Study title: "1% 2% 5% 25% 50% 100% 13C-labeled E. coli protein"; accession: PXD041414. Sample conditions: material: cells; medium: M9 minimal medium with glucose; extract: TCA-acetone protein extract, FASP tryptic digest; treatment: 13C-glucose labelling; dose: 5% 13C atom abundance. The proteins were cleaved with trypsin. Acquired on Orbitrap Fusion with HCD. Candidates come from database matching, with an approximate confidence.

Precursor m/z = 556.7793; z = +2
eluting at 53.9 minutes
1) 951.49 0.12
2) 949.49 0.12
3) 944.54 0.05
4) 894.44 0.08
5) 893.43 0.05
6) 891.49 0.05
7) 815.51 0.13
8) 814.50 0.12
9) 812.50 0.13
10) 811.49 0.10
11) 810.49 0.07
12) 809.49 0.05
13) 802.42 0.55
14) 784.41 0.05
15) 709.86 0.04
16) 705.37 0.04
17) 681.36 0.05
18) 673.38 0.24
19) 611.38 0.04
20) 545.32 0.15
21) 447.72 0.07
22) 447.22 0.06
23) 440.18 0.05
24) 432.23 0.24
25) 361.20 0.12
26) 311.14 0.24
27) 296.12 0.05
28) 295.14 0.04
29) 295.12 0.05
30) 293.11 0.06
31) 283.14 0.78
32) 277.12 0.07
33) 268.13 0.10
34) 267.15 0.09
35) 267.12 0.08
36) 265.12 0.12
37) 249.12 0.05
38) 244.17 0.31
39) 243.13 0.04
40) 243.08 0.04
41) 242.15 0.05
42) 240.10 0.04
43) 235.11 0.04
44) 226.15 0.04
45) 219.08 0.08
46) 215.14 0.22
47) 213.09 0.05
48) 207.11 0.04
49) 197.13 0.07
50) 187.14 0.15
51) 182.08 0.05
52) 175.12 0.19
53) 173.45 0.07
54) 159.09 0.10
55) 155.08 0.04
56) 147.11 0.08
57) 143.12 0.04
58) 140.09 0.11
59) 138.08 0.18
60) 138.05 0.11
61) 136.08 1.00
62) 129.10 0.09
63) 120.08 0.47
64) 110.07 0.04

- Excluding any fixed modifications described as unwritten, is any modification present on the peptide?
  Modifications to report: none.

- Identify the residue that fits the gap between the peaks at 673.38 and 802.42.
  Taking the difference yields 129.04, in agreement with glutamate (E), residue mass 129.04.

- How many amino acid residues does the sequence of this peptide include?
  Length: 8 residues.

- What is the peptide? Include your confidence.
  YFEQLAWR
Certainty: very strong
Alternatives: -

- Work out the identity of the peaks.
  120.08 -> imm. F, 136.08 -> imm. Y, 159.09 -> imm. W, 175.12 -> y1, 242.15 -> int QL, 249.12 -> int FE-CO, 277.12 -> int FE, 283.14 -> a2, 311.14 -> b2, 361.20 -> y2, 432.23 -> y3, 440.18 -> b3, 545.32 -> y4, 673.38 -> y5, 784.41 -> y6-H2O, 802.42 -> y6, 949.49 -> y7

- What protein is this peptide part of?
  5-oxoprolinase subunit C (pxpC, P75745), residues 298 to 305.